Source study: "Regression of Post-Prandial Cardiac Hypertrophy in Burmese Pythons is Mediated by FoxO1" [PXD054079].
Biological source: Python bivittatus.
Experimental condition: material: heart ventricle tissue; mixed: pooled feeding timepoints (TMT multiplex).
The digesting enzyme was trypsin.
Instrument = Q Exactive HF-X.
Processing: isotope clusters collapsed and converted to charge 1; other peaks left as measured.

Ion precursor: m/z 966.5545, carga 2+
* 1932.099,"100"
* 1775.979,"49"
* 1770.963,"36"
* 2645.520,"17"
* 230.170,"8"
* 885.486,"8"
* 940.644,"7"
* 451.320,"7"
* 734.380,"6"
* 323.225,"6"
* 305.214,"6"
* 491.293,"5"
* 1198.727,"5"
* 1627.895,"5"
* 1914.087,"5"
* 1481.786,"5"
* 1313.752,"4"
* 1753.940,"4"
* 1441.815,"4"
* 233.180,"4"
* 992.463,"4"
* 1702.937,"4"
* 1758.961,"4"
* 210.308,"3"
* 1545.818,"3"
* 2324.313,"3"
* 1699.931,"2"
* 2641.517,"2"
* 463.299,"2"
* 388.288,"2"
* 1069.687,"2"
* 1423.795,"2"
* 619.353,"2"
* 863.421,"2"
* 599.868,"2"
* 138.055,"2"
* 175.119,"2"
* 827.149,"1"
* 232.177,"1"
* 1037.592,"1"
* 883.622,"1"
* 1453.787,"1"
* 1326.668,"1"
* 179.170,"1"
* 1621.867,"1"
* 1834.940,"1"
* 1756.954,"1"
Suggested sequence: (+304.21)-WQDEEGK(+304.21)K(+304.21) - 99%
Chemical formula: C68[13C]21H141N15[15N]6O25 | Monoisotopic mass: 1931.0934 Da | Matched intensity: 49% | Backbone bonds with an ion: 7 of 7 | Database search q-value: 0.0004 | Protein match: Large ribosomal subunit protein uL3 (RPL3, A0A9F2QTE8) | Taxon: Python bivittatus | Precursor neutral mass: 1931.094 Da | Order not fixed by the main ion series: none
Fragment ions: 305.214 (tag ion), 451.320 (y1), 463.299 (a1), 491.293 (b1), 599.868 (y5^2), 619.353 (b2), 734.380 (b3), 863.421 (b4), 883.622 (y2), 940.644 (y3), 992.463 (b5), 1069.687 (y4), 1198.727 (y5), 1313.752 (y6), 1423.795 (y7-18), 1441.815 (y7), 1453.787 (a7), 1481.786 (b7), 1932.099 (p)